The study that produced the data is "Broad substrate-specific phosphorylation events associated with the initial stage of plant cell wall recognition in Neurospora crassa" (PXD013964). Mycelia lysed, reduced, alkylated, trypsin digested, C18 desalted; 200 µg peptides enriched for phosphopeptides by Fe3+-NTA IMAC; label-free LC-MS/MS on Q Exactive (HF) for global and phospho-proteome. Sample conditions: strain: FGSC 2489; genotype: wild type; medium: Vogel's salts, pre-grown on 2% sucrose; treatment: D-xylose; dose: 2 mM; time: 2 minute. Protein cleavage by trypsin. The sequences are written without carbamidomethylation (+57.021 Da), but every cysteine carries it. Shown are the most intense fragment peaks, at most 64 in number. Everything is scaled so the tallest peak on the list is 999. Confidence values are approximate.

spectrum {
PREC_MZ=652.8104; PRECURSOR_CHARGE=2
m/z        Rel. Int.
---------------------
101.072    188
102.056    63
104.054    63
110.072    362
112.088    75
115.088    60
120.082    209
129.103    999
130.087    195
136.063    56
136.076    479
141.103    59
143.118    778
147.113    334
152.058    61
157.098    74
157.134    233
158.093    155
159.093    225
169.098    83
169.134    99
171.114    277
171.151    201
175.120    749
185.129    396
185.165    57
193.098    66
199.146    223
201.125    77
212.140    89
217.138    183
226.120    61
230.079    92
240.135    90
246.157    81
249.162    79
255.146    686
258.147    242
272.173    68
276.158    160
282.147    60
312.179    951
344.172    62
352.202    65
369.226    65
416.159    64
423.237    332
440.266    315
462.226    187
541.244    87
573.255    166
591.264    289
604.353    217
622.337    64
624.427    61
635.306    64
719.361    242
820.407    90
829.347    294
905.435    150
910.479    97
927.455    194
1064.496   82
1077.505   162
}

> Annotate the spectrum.
y(1) +K 147.113; y(2) +E 276.158; y(4) +GE 462.226; y(5) +E 591.264; y(6) +K 719.361; y(7) +W 905.435; b(2) +GL 171.114; y(1)-18 129.103; y(1)-17 130.087; y(2)-18 258.147; y(5)-18 573.255; a(2) 143.118; int(NDW) 416.159; immonium E 102.056; immonium W 159.093

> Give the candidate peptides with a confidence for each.
GLNDWKEGEEK
P(correct): 99%

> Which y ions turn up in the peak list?
y1, y2, y4, y5, y6 and y7.